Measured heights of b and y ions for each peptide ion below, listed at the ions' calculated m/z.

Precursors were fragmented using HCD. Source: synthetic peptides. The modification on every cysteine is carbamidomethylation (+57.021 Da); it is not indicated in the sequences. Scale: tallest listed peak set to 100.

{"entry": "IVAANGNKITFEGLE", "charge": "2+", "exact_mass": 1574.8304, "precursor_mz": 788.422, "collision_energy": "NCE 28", "peakList": [[148.060,21,"y(1)"],[213.160,27,"b(2)"],[261.145,11,"y(2)"],[284.197,16,"b(3)"],[318.166,4,"y(3)"],[355.234,4,"b(4)"],[469.277,2,"b(5)"],[565.322,4,"b(11) 2+"],[594.277,4,"y(5)"],[629.843,3,"b(12) 2+"],[640.341,3,"b(7)"],[658.354,10,"b(13) 2+"],[695.325,2,"y(6)"],[714.896,5,"b(14) 2+"],[768.436,2,"b(8)"],[881.520,8,"b(9)"],[982.568,6,"b(10)"],[1107.568,6,"y(10)"],[1129.636,100,"b(11)"],[1221.611,6,"y(11)"],[1258.679,6,"b(12)"],[1292.648,7,"y(12)"],[1315.700,6,"b(13)"],[1363.685,12,"y(13)"]]}

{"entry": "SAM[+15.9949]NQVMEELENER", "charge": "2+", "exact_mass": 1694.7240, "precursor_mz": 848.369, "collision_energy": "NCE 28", "peakList": [[159.076,2,"b(2)"],[175.119,13,"y(1)"],[304.162,6,"y(2)"],[306.112,11,"b(3)"],[418.204,15,"y(3)"],[420.155,10,"b(4)"],[547.247,18,"y(4)"],[548.213,15,"b(5)"],[647.282,8,"b(6)"],[660.331,19,"y(5)"],[789.374,19,"y(6)"],[918.416,34,"y(7)"],[1049.457,100,"y(8)"],[1148.525,57,"y(9)"],[1276.584,13,"y(10)"],[1390.627,26,"y(11)"]]}

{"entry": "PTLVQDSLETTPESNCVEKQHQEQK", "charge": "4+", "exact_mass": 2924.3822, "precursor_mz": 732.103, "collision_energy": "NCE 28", "peakList": [[147.113,4,"y(1)"],[199.108,8,"b(2)"],[275.171,4,"y(2)"],[312.192,8,"b(3)"],[411.260,8,"b(4)"],[539.319,6,"b(5)"],[580.937,26,"y(14) 3+"],[614.620,4,"y(15) 3+"],[654.346,12,"b(6)"],[657.317,4,"y(10) 2+"],[669.331,6,"y(5)"],[714.338,14,"y(11) 2+"],[741.378,14,"b(7)"],[757.854,6,"y(12) 2+"],[797.390,2,"y(6)"],[822.376,10,"y(13) 2+"],[854.462,8,"b(8)"],[870.902,100,"y(14) 2+"],[921.426,14,"y(15) 2+"],[971.950,14,"y(16) 2+"],[983.504,10,"b(9)"],[1036.471,6,"y(17) 2+"]]}

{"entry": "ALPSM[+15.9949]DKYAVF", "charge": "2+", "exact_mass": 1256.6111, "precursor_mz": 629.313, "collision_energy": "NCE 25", "peakList": [[166.086,7,"y(1)"],[185.128,5,"b(2)"],[265.155,5,"y(2)"],[497.239,4,"b(9) 2+"],[537.252,100,"y(9) 2+"],[546.773,3,"b(10) 2+"],[593.794,1,"y(10) 2+"],[889.412,2,"y(7)"],[922.434,1,"b(8)"],[976.444,3,"y(8)"],[993.471,10,"b(9)"],[1073.497,12,"y(9)"],[1092.539,5,"b(10)"]]}

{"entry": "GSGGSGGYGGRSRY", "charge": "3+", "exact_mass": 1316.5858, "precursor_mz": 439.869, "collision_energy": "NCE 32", "peakList": [[145.061,17,"b(2)"],[182.081,8,"y(1)"],[202.082,4,"b(3)"],[259.104,2,"b(4)"],[348.183,4,"y(6) 2+"],[425.214,3,"y(3)"],[429.714,4,"y(7) 2+"],[458.225,14,"y(8) 2+"],[486.736,44,"y(9) 2+"],[530.252,35,"y(10) 2+"],[558.763,46,"y(11) 2+"],[587.273,100,"y(12) 2+"]]}

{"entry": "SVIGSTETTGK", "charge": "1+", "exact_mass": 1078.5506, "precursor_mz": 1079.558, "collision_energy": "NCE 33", "peakList": [[147.113,5,"y(1)"],[187.108,21,"b(2)"],[204.134,22,"y(2)"],[300.192,10,"b(3)"],[305.182,41,"y(3)"],[357.213,18,"b(4)"],[406.230,91,"y(4)"],[444.245,6,"b(5)"],[535.272,48,"y(5)"],[545.293,6,"b(6)"],[636.320,51,"y(6)"],[674.336,13,"b(7)"],[723.352,31,"y(7)"],[775.383,8,"b(8)"],[780.373,100,"y(8)"],[893.457,76,"y(9)"],[992.526,4,"y(10)"]]}

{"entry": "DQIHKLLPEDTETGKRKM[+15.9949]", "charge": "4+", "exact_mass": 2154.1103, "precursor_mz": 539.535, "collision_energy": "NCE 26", "peakList": [[244.093,14,"b(2)"],[368.211,10,"b(6) 2+"],[368.710,10,"y(6) 2+"],[424.753,43,"b(7) 2+"],[436.547,48,"y(11) 3+"],[554.635,5,"y(14) 3+"],[600.321,24,"y(15) 3+"],[605.790,5,"y(10) 2+"],[622.331,5,"b(5)"],[638.016,24,"y(16) 3+"],[654.317,100,"y(11) 2+"],[710.859,5,"y(12) 2+"],[735.415,5,"b(6)"],[848.499,10,"b(7)"]]}

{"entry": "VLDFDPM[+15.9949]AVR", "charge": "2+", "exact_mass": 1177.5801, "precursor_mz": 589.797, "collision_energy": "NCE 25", "peakList": [[175.119,5,"y(1)"],[213.160,84,"b(2)"],[274.187,2,"y(2)"],[295.160,3,"y(5) 2+"],[328.187,31,"b(3)"],[345.224,2,"y(3)"],[426.208,2,"y(7) 2+"],[475.255,2,"b(4)"],[483.721,24,"y(8) 2+"],[540.263,11,"y(9) 2+"],[589.313,67,"y(5)"],[590.282,10,"b(5)"],[704.340,22,"y(6)"],[851.408,24,"y(7)"],[966.435,100,"y(8)"],[1079.519,8,"y(9)"]]}

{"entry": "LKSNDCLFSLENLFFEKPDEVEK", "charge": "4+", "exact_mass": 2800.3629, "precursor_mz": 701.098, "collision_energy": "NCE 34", "peakList": [[147.113,27,"y(1)"],[242.186,15,"b(2)"],[276.155,25,"y(2)"],[279.648,4,"b(5) 2+"],[329.218,2,"b(3)"],[358.677,2,"y(6) 2+"],[359.663,8,"b(6) 2+"],[416.205,4,"b(7) 2+"],[422.724,3,"y(7) 2+"],[443.261,7,"b(4)"],[487.245,6,"y(8) 2+"],[504.266,24,"y(4)"],[533.255,4,"b(9) 2+"],[558.288,25,"b(5)"],[560.780,11,"y(9) 2+"],[619.293,6,"y(5)"],[634.314,29,"y(10) 2+"],[690.856,12,"y(11) 2+"],[716.346,100,"y(6)"],[718.319,59,"b(6)"],[747.877,25,"y(12) 2+"],[812.399,35,"y(13) 2+"],[831.403,49,"b(7)"],[844.441,37,"y(7)"],[868.941,17,"y(14) 2+"],[912.457,32,"y(15) 2+"],[973.484,28,"y(8)"],[978.471,12,"b(8)"],[979.472,6,"b(16) 2+"],[985.991,11,"y(16) 2+"],[1042.533,2,"y(17) 2+"],[1065.503,9,"b(9)"],[1120.552,47,"y(9)"],[1122.548,13,"y(18) 2+"],[1178.587,2,"b(10)"],[1267.620,39,"y(10)"],[1380.705,6,"y(11)"],[1494.747,6,"y(12)"],[1623.790,3,"y(13)"]]}

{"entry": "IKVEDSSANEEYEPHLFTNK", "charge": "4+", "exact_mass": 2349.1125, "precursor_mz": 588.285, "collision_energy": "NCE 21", "peakList": [[242.186,10,"b(2)"],[336.682,4,"b(6) 2+"],[380.198,8,"b(7) 2+"],[415.716,12,"b(8) 2+"],[428.737,36,"y(7) 2+"],[469.558,3,"y(11) 3+"],[470.297,9,"b(4)"],[472.738,18,"b(9) 2+"],[493.259,14,"y(8) 2+"],[507.572,36,"y(12) 3+"],[509.272,4,"y(4)"],[531.251,15,"y(13) 3+"],[537.259,23,"b(10) 2+"],[574.790,100,"y(9) 2+"],[585.324,9,"b(5)"],[601.780,11,"b(11) 2+"],[639.312,73,"y(10) 2+"],[672.356,11,"b(6)"],[703.652,7,"y(18) 3+"],[703.833,60,"y(11) 2+"],[735.343,4,"b(19) 3+"],[746.350,4,"y(19) 3+"],[759.388,32,"b(7)"],[760.854,74,"y(12) 2+"],[796.373,12,"y(13) 2+"],[830.425,42,"b(8)"],[839.889,3,"y(14) 2+"],[856.468,15,"y(7)"],[944.468,15,"b(9)"],[985.510,3,"y(8)"],[1073.511,3,"b(10)"]]}

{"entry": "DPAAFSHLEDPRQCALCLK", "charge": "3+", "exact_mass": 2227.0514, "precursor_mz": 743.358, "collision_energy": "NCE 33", "peakList": [[147.113,4,"y(1)"],[213.087,4,"b(2)"],[260.197,4,"y(2)"],[284.124,8,"b(3)"],[355.161,6,"b(4)"],[420.228,3,"y(3)"],[502.230,2,"b(5)"],[573.300,100,"y(9) 2+"],[589.262,2,"b(6)"],[751.876,1,"y(12) 2+"],[820.406,3,"y(13) 2+"],[839.405,3,"b(8)"],[863.922,4,"y(14) 2+"],[937.456,4,"y(15) 2+"],[968.447,12,"b(9)"],[972.975,3,"y(16) 2+"],[1008.493,1,"y(17) 2+"],[1083.474,15,"b(10)"],[1145.592,6,"y(9)"]]}

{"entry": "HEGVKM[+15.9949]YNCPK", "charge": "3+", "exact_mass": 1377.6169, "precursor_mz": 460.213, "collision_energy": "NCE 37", "peakList": [[147.113,30,"y(1)"],[244.166,100,"y(2)"],[267.109,87,"b(2)"],[324.130,49,"b(3)"],[349.668,5,"b(6) 2+"],[404.196,37,"y(3)"],[423.199,64,"b(4)"],[518.239,35,"y(4)"],[551.294,22,"b(5)"],[681.302,43,"y(5)"],[828.338,6,"y(6)"]]}

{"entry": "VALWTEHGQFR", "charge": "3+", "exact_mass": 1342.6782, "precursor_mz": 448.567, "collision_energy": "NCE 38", "peakList": [[171.113,44,"b(2)"],[175.119,31,"y(1)"],[322.187,10,"y(2)"],[322.667,60,"y(5) 2+"],[387.188,6,"y(6) 2+"],[437.712,23,"y(7) 2+"],[450.246,10,"y(3)"],[507.267,94,"y(4)"],[530.752,16,"y(8) 2+"],[587.294,2,"y(9) 2+"],[644.326,91,"y(5)"],[773.369,48,"y(6)"],[874.417,100,"y(7)"],[1060.496,26,"y(8)"]]}

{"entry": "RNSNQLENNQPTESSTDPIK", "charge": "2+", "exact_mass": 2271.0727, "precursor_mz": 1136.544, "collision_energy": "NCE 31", "peakList": [[147.113,17,"y(1)"],[260.197,5,"y(2)"],[271.151,2,"b(2)"],[357.250,100,"y(3)"],[358.183,2,"b(3)"],[472.277,8,"y(4)"],[573.324,4,"y(5)"],[599.782,2,"b(10) 2+"],[600.285,7,"b(5)"],[660.356,5,"y(6)"],[713.369,7,"b(6)"],[747.388,13,"y(7)"],[842.411,15,"b(7)"],[876.431,3,"y(8)"],[956.454,7,"b(8)"],[977.479,2,"y(9)"],[1063.491,2,"b(19) 2+"],[1070.497,10,"b(9)"],[1074.531,20,"y(10)"],[1198.556,35,"b(10)"],[1202.590,2,"y(11)"],[1396.656,3,"b(12)"],[1430.676,4,"y(13)"],[1525.699,9,"b(13)"],[1559.718,2,"y(14)"],[1612.731,4,"b(14)"],[1699.763,2,"b(15)"],[1800.811,5,"b(16)"],[1915.838,34,"b(17)"]]}